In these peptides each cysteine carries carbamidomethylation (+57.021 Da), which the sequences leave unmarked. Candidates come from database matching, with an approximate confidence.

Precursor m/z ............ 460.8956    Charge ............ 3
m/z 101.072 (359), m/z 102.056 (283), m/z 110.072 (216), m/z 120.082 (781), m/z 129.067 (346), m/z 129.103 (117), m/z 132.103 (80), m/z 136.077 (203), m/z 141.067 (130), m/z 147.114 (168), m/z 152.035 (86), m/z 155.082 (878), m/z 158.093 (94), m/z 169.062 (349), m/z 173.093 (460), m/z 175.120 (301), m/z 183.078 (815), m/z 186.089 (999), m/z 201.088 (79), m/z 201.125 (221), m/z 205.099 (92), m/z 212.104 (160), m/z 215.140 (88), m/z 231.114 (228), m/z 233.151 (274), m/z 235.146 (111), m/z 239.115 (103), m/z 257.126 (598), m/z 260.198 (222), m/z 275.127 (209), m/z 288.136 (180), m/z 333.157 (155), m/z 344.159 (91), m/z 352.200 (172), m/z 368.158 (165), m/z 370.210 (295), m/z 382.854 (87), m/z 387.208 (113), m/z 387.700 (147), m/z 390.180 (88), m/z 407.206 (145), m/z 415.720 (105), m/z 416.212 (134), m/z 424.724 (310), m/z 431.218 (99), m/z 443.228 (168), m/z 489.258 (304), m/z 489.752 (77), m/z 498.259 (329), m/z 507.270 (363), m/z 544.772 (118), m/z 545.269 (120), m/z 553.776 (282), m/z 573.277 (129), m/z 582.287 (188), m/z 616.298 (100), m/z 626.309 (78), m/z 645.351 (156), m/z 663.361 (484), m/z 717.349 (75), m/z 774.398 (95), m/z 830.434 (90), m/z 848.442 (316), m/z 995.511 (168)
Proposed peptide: EAGQFGQGVHHTL
Assignment confidence: 99%
Other candidates: none
Formula: C60H89N19O19; Theoretical neutral mass: 1379.6582 Da; Precursor mass error: +4.9 ppm; Share of listed intensity explained: 70%; Species: Homo sapiens; Measured neutral mass: 1379.665 Da; Residues the ladder does not order: E1-A2, G3-Q4, G6-Q7, G8-V9
Peaks accounted for: 101.072 immonium Q, 102.056 a1, 110.072 immonium H, 120.082 immonium F, 129.067 int AG, 132.103 y1, 158.093 int GQ-28, 173.093 a2, 183.078 b2-18, 186.089 int GQ, 201.088 b2, 205.099 int FG, 215.140 y2-18, 233.151 y2, 239.115 int HT, 257.126 int AGQ, 275.127 int HH, 333.157 int GQF, 352.200 y3-18, 368.158 b4-18, 370.210 y3, 387.208 y7-18^2, 387.700 y7-17^2, 390.180 int GQFG, 415.720 y8-18^2, 416.212 y8-17^2, 424.724 y8^2, 431.218 int GVHH, 489.258 y4-18, 498.259 y9^2, 507.270 y4, 553.776 y10-17^2, 582.287 y11-17^2, 645.351 y6-18, 663.361 y6, 774.398 y7-17, 830.434 y8-18, 848.442 y8, 995.511 y9

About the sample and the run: The sample was sourced from Homo sapiens. Experimental condition: material: saliva; clinical group: healthy; fraction: 1. Frag. method: HCD.